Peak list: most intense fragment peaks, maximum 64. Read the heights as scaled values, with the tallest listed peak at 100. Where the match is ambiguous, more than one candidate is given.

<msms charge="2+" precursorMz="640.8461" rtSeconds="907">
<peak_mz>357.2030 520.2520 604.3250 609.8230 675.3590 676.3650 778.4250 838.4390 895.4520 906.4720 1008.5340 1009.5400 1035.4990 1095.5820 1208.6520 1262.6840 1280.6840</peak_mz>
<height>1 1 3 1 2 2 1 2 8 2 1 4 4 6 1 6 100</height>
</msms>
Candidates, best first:
  K(+57.02)SLGYATQEVK	75%
  (+57.02)-KSLGYATQEVK	15%
Identified fragments (best match): 604.3250 y5, 675.3590 y6, 838.4390 y7, 895.4520 y8, 1008.5340 y9, 1095.5820 y10, 906.4720 b8, 1035.4990 b9, 1280.6840 p

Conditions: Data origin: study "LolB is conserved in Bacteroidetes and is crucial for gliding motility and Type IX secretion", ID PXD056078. Organism(s): Flavobacterium johnsoniae. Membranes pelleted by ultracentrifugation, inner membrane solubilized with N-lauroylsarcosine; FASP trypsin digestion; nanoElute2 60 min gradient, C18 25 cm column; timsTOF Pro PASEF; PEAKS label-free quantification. The proteins underwent trypsin digestion. The data come from timsTOF Pro.